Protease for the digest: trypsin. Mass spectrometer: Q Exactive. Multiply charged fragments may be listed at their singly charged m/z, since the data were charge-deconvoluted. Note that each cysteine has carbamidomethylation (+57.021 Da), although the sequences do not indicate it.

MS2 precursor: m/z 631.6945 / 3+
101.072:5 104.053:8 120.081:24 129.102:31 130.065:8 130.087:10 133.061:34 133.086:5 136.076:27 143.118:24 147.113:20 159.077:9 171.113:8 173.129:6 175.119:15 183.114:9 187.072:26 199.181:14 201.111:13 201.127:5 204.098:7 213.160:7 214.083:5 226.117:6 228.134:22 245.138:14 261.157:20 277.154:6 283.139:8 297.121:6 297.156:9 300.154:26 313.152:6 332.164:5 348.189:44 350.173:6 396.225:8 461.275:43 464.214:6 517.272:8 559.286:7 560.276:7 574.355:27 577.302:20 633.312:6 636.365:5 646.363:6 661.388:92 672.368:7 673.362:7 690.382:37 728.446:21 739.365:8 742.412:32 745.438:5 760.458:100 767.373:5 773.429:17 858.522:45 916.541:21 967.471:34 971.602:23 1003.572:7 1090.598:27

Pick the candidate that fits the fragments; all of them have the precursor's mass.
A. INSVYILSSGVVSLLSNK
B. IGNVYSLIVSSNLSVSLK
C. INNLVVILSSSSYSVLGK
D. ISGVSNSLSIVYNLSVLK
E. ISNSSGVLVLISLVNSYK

A; INSVYILSSGVVSLLSNK. The number of matched b and y ions is 13 for A, 3 for B, 2 for C, 2 for D and 2 for E.

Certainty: 0.99
Fragment ions: 147.113 -> y1 | 261.157 -> y2 | 348.189 -> y3 | 461.275 -> y4 | 574.355 -> y5 | 661.388 -> y6 | 760.458 -> y7 | 916.541 -> y9 | 1003.572 -> y10 | 1090.598 -> y11 | 228.134 -> b2 | 577.302 -> b5 | 690.382 -> b6 | 129.102 -> y1-H2O | 130.087 -> y1-NH3 | 297.156 -> b3-H2O | 396.225 -> b4-H2O | 559.286 -> b5-H2O | 560.276 -> b5-NH3 | 672.368 -> b6-H2O | 673.362 -> b6-NH3 | 277.154 -> int YI | 332.164 -> int SVY-H2O | 350.173 -> int SVY | 464.214 -> int NSVY | 136.076 -> Y immonium